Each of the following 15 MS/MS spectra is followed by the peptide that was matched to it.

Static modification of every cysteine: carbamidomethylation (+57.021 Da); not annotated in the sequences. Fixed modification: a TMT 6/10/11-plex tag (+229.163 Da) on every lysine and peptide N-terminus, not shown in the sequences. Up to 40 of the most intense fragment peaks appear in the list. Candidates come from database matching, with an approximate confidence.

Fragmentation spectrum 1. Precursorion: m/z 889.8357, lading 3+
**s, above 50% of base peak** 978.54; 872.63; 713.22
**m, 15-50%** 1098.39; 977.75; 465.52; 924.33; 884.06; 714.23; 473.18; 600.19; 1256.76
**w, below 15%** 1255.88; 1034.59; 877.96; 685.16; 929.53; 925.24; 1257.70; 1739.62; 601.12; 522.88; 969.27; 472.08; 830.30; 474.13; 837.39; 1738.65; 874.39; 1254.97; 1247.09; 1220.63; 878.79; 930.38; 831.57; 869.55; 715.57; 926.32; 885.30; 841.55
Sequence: NQQIPNPPTSTSEDVKPK
Estimated probability: 90%
Molecular formula: C108[13C]12H198N27[15N]3O37
Calculated mass: 2666.4848 Da
Matched intensity: 76%
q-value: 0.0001
Taxon: Mus musculus
Observed mass: 2666.485 Da
Marked peaks: 465.52 [y4²⁺], 472.08 [b2], 473.18 [y2], 474.13 [y2 isotope], 522.88 [y5²⁺], 600.19 [b3], 601.12 [b3 isotope], 713.22 [b4], 714.23 [b4 isotope], 830.30 [y3], 872.63 [y12²⁺], 884.06 [p-H2O³⁺], 924.33 [b6], 925.24 [b6 isotope], 929.53 [y4], 930.38 [y4 isotope], 978.54 [y14²⁺], 1034.59 [y15²⁺], 1098.39 [y16²⁺ or b16²⁺], 1738.65 [b14]

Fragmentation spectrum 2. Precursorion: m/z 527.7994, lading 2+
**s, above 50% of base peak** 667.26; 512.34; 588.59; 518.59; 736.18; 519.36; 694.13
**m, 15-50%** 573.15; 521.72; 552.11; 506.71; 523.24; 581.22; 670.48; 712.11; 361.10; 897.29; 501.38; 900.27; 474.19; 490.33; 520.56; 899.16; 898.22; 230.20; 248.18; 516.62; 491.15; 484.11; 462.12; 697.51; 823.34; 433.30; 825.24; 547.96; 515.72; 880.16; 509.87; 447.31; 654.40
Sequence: MIVYSGR
Estimated probability: 99%
Molecular formula: C44[13C]4H80N11[15N]O12S
Calculated mass: 1053.5844 Da
Matched intensity: 26%
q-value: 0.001
Taxon: Mus musculus
Observed mass: 1053.584 Da
Marked peaks: 361.10 [b1], 474.19 [b2], 518.59 [p-H2O²⁺], 573.15 [b3], 581.22 [y5], 694.13 [y6], 736.18 [b4], 823.34 [b5], 880.16 [b6]

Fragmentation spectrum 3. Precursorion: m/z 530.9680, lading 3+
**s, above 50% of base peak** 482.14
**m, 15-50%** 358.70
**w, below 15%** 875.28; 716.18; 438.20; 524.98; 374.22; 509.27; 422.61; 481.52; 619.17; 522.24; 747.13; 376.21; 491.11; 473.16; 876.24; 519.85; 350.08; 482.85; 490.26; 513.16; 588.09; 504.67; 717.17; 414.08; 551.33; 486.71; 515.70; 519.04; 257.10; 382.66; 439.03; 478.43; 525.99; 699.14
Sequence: EFIQQPENK
Estimated probability: 99%
Molecular formula: C66[13C]8H117N15[15N]2O21
Calculated mass: 1589.8819 Da
Matched intensity: 43%
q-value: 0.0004
Taxon: Mus musculus
Observed mass: 1589.882 Da
Marked peaks: 358.70 [y4²⁺], 374.22 [b4²⁺], 376.21 [y1], 422.61 [y5²⁺], 438.20 [b5²⁺], 473.16 [y2-NH3], 490.26 [y2], 524.98 [p-H2O³⁺], 716.18 [y4], 717.17 [y4 isotope], 747.13 [b4], 875.28 [b5], 876.24 [b5 isotope]

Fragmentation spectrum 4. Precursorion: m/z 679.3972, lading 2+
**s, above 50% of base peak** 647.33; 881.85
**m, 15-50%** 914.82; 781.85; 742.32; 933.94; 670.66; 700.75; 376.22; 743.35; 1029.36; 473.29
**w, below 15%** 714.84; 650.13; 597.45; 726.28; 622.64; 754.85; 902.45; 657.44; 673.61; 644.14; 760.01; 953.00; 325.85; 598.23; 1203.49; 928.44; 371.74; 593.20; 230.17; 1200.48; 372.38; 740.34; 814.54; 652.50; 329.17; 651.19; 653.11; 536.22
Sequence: VTFYQNK
Estimated probability: 98%
Molecular formula: C58[13C]8H102N12[15N]2O16
Calculated mass: 1356.7807 Da
Matched intensity: 15%
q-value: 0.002
Observed mass: 1356.780 Da
Marked peaks: 329.17 [b1], 376.22 [y1], 473.29 [y2-NH3], 670.66 [p-H2O²⁺], 740.34 [b4], 928.44 [y5], 1029.36 [y6]

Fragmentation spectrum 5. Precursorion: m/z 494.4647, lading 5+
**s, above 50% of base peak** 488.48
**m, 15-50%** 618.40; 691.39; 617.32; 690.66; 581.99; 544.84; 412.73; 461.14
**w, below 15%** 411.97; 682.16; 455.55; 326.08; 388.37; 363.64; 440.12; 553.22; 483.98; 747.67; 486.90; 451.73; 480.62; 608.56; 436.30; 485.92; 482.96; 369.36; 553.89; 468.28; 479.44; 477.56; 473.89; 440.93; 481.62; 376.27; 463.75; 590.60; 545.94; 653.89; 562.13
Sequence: WHLGVGPEGAFLPPHQGFHR
Estimated probability: 99%
Molecular formula: C114[13C]4H167N32[15N]O26
Calculated mass: 2467.2865 Da
Matched intensity: 68%
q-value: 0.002
Taxon: Mus musculus
Observed mass: 2467.287 Da
Marked peaks: 411.97 [b5²⁺], 412.73 [y10³⁺], 488.48 [y8²⁺], 544.84 [y9²⁺], 581.99 [b9²⁺], 617.32 [b10²⁺], 618.40 [y10²⁺], 682.16 [b11-H2O²⁺ or y12²⁺], 690.66 [b11²⁺]

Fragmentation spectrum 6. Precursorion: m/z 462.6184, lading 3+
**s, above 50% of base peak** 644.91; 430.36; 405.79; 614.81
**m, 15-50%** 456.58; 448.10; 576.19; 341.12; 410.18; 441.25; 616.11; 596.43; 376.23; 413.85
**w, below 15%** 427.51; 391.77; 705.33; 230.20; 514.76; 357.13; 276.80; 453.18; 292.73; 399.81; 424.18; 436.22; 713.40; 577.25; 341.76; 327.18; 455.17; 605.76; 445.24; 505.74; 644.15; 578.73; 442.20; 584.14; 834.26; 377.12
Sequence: EIIQPAEK
Estimated probability: 90%
Molecular formula: C57[13C]8H110N12[15N]2O18
Calculated mass: 1384.8332 Da
Matched intensity: 29%
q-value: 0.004
Taxon: Mus musculus
Observed mass: 1384.833 Da
Marked peaks: 357.13 [b4²⁺], 376.23 [y1], 377.12 [y1 isotope], 405.79 [b5²⁺], 441.25 [b6²⁺], 456.58 [p-H2O³⁺], 514.76 [y7²⁺], 576.19 [y3], 577.25 [y3 isotope], 713.40 [b4]

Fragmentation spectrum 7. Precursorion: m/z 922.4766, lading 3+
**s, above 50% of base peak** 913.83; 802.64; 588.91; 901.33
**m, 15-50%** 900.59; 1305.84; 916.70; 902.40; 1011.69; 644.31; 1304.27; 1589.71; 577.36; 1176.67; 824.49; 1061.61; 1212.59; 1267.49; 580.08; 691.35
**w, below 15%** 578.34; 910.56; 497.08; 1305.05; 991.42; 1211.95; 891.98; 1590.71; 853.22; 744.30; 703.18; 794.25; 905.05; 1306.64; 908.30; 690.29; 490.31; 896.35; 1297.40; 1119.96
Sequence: LANSEGTSEAWVDQFTRPGNK
Estimated probability: 90%
Molecular formula: C115[13C]8H191N31[15N]2O39
Calculated mass: 2764.4186 Da
Matched intensity: 38%
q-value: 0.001
Taxon: Mus musculus
Observed mass: 2764.408 Da
Marked peaks: 490.31 [y2], 588.91 [y8²⁺], 644.31 [y4], 744.30 [b5], 824.49 [y12²⁺], 901.33 [y6], 916.70 [p-H2O³⁺], 1011.69 [y16²⁺], 1061.61 [b17²⁺], 1119.96 [y18²⁺], 1176.67 [y8 or y19²⁺], 1212.59 [y20²⁺], 1589.71 [b13], 1590.71 [b13 isotope]

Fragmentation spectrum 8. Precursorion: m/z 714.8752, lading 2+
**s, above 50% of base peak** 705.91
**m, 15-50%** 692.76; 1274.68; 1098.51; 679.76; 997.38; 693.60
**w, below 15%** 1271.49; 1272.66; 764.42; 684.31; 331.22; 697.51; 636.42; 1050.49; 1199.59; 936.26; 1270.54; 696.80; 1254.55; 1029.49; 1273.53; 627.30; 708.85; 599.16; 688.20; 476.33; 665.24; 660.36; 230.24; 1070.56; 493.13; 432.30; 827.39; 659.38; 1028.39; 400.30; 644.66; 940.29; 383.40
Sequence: TTGFQATNFGR
Estimated probability: 99%
Molecular formula: C60[13C]4H98N17[15N]O19
Calculated mass: 1427.7360 Da
Matched intensity: 43%
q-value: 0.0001
Taxon: Mus musculus
Observed mass: 1427.736 Da
Marked peaks: 331.22 [b1], 432.30 [b2], 476.33 [y4-NH3], 493.13 [y4], 636.42 [b4], 665.24 [y6], 705.91 [p-H2O²⁺], 764.42 [b5], 940.29 [y8], 997.38 [y9], 1050.49 [b8], 1098.51 [y10], 1254.55 [b10]

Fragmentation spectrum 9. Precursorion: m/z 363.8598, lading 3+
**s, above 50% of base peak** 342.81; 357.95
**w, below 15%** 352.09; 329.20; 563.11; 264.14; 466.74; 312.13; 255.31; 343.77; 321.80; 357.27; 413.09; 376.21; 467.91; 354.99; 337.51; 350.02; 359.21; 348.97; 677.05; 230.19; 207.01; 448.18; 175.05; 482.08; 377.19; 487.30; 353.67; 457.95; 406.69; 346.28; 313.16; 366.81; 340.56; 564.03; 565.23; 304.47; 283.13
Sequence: FADNTHR
Estimated probability: 99%
Molecular formula: C44[13C]4H73N14[15N]O14
Calculated mass: 1088.5566 Da
Matched intensity: 34%
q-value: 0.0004
Taxon: Mus musculus
Observed mass: 1088.558 Da
Marked peaks: 207.01 [y3²⁺], 264.14 [y4²⁺], 312.13 [y2], 357.27 [y6²⁺], 357.95 [p-H2O³⁺], 413.09 [y3], 563.11 [b3], 564.03 [b3 isotope]

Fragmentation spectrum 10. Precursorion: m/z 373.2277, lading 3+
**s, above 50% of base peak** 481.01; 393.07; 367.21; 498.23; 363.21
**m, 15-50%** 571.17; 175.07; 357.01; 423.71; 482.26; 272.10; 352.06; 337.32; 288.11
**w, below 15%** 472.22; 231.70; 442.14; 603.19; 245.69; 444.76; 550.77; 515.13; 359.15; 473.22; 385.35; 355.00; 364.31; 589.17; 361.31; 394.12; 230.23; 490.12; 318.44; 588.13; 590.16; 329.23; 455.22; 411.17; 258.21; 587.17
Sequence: YPISRPR
Estimated probability: 95%
Molecular formula: C48[13C]4H85N14[15N]O12
Calculated mass: 1116.6607 Da
Matched intensity: 42%
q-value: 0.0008
Taxon: Mus musculus
Observed mass: 1116.661 Da
Marked peaks: 175.07 [y1], 258.21 [y4²⁺], 272.10 [y2], 363.21 [y6²⁺], 367.21 [p-H2O³⁺], 393.07 [b1], 394.12 [b1 isotope], 411.17 [y3-NH3], 423.71 [b5²⁺], 472.22 [b6²⁺ or b2-H2O], 490.12 [b2], 515.13 [y4], 603.19 [b3]

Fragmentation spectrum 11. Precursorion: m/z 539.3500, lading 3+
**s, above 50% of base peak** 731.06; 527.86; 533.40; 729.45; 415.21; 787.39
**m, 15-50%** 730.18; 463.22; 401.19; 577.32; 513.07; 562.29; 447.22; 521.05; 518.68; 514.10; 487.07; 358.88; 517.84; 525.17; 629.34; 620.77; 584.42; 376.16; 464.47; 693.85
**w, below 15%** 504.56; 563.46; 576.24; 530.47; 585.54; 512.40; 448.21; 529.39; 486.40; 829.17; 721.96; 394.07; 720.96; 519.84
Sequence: EKLPQVSK
Estimated probability: 95%
Molecular formula: C65[13C]12H133N14[15N]3O19
Calculated mass: 1615.0277 Da
Matched intensity: 42%
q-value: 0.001
Taxon: Mus musculus
Observed mass: 1615.028 Da
Marked peaks: 358.88 [b2²⁺], 376.16 [y1], 394.07 [y5²⁺], 415.21 [b3²⁺], 463.22 [y2], 527.86 [b5²⁺], 533.40 [p-H2O³⁺], 562.29 [y3], 577.32 [b6²⁺], 620.77 [b7²⁺], 629.34 [y7²⁺], 787.39 [y5]

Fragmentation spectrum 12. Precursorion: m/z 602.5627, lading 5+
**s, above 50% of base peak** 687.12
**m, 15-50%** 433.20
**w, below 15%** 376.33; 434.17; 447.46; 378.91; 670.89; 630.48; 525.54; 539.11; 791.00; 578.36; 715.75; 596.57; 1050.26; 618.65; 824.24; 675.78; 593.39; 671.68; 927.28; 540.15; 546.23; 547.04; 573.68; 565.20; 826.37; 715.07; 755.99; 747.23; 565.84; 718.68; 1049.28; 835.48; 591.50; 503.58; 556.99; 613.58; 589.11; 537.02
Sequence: LFPPWIKPADTEPPPLLVYK
Estimated probability: 90%
Molecular formula: C140[13C]12H233N26[15N]3O33
Calculated mass: 3007.7759 Da
Matched intensity: 22%
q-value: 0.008
Taxon: Mus musculus
Observed mass: 3007.777 Da
Marked peaks: 376.33 [y1], 433.20 [y5²⁺], 578.36 [y8²⁺], 670.89 [b7²⁺]

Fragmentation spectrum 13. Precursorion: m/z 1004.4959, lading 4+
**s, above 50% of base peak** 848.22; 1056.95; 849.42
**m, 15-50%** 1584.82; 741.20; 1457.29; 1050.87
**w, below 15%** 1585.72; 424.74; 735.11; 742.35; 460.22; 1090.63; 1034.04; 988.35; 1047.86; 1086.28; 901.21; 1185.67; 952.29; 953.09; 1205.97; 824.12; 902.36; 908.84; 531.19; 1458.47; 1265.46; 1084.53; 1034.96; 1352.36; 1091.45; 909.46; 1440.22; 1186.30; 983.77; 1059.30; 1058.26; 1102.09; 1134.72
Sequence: AVS[Phospho]PAIPSAPLYEEITYSGISDGLSQASCPLAGLDR
Estimated probability: 90%
Molecular formula: C170[13C]4H278N42[15N]O61PS
Calculated mass: 4013.9536 Da
Matched intensity: 66%
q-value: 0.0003
Taxon: Mus musculus
Observed mass: 4013.954 Da
Marked peaks: 424.74 [b6²⁺], 460.22 [y4], 531.19 [y5], 735.11 [b5], 741.20 [y7], 742.35 [y7 isotope], 848.22 [b6], 849.42 [b6 isotope], 901.21 [y8], 908.84 [y18²⁺], 952.29 [y19²⁺], 988.35 [y9], 1034.04 [y20²⁺], 1050.87 [b18-H3PO4²⁺], 1056.95 [b17²⁺], 1059.30 [y10], 1084.53 [y21²⁺], 1205.97 [y23²⁺], 1265.46 [b23-H3PO4²⁺]

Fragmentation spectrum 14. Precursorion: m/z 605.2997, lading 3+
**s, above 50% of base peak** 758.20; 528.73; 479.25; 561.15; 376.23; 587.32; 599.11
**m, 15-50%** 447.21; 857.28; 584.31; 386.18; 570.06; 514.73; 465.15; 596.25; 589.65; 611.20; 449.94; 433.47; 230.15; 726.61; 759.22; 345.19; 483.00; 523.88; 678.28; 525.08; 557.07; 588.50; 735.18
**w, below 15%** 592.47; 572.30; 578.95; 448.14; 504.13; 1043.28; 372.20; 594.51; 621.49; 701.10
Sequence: DEHCWVGELNGLR
Estimated probability: 99%
Molecular formula: C75[13C]4H121N22[15N]O24S
Calculated mass: 1812.8780 Da
Matched intensity: 41%
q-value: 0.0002
Taxon: Mus musculus
Observed mass: 1812.877 Da
Marked peaks: 230.15 [y4²⁺], 345.19 [y3 or b1], 386.18 [b4²⁺], 479.25 [b5²⁺], 528.73 [b6²⁺], 557.07 [b7²⁺], 572.30 [y5], 611.20 [b3], 678.28 [b9²⁺], 701.10 [y6], 735.18 [y12²⁺ or b10²⁺], 758.20 [y7], 759.22 [y7 isotope], 857.28 [y8], 1043.28 [y9]

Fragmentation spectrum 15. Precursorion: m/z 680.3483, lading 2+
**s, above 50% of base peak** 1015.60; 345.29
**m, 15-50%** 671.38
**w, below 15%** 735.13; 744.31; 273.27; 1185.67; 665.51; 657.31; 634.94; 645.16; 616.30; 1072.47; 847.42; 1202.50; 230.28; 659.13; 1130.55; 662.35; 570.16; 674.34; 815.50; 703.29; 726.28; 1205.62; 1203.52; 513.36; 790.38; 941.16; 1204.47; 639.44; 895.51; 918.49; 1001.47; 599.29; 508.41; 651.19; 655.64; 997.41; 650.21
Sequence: DPAGSSPCALR
Estimated probability: 99%
Molecular formula: C53[13C]4H95N16[15N]O19S
Calculated mass: 1358.6815 Da
Matched intensity: 73%
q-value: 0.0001
Taxon: Mus musculus
Observed mass: 1358.682 Da
Marked peaks: 345.29 [b1], 508.41 [y10²⁺], 513.36 [b3], 570.16 [b4], 599.29 [y5-NH3], 616.30 [y5], 639.44 [b5-H2O], 657.31 [b5], 671.38 [p-H2O²⁺], 703.29 [y6], 726.28 [b6-H2O], 744.31 [b6], 790.38 [y7], 847.42 [y8], 918.49 [y9], 997.41 [y10-H2O], 1001.47 [b8], 1015.60 [y10], 1072.47 [b9], 1185.67 [b10]

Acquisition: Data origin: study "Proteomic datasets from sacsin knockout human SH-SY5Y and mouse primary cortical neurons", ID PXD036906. The material is from Mus musculus. The protease used was trypsin. The method of fragmentation was CID. Fragments were measured at unit resolution, so match them within 0.5 m/z.